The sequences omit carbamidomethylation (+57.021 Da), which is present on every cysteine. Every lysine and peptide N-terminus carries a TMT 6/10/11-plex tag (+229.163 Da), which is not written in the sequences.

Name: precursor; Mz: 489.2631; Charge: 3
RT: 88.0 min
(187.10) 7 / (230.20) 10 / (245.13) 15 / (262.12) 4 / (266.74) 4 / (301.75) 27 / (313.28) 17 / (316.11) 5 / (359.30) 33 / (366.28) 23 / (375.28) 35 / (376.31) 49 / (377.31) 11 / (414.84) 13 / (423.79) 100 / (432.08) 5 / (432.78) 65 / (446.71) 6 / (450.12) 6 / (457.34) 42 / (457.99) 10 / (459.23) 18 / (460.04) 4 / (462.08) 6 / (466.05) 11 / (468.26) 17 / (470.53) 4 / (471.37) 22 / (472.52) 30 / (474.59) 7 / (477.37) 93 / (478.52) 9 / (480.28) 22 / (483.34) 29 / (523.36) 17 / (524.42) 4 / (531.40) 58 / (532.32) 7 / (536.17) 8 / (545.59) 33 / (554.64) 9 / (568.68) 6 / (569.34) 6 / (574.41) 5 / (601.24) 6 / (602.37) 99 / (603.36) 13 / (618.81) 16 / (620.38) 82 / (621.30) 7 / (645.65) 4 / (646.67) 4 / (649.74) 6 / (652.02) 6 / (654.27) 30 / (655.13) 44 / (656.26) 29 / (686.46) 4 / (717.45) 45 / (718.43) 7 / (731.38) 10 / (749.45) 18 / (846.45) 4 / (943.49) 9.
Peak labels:
376.31 → y1+ +K
523.36 → y2+ +F
620.38 → y3+ +N[Ammonia-loss]
749.45 → y4+ +E
375.28 → y4++
432.78 → y5++ +D
468.26 → y6++ +A
531.40 → b3+ +GPF
301.75 → b4++ +A
717.45 → b5+ +D
359.30 → b5++
846.45 → b6+ +E
423.79 → b6++
943.49 → b7+ +N[Ammonia-loss]
472.52 → b7++
545.59 → b8++ +F
731.38 → y4-H2O+
459.23 → y6-H2O++
414.84 → b6-H2O++
366.28 → b2-H2O+ or y4-H2O++
602.37 → b4+ or y3-H2O+
483.34 → p-H2O+++
377.31 → y1+ isotope
524.42 → y2+ isotope
532.32 → b3+ isotope
621.30 → y3+ isotope
718.43 → b5+ isotope
Proposed peptide: GPFADEN[Ammonia-loss]FK
Probability correct: 75%
Could also be: other (25%)
Neutral mass: 1464.767 Da

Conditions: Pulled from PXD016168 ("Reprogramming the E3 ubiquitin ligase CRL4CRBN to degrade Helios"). Sampled organism(s): Homo sapiens. The proteins underwent trypsin digestion. Measured on Orbitrap Fusion Lumos (CID). Fragments were measured at unit resolution, so match them within 0.5 m/z.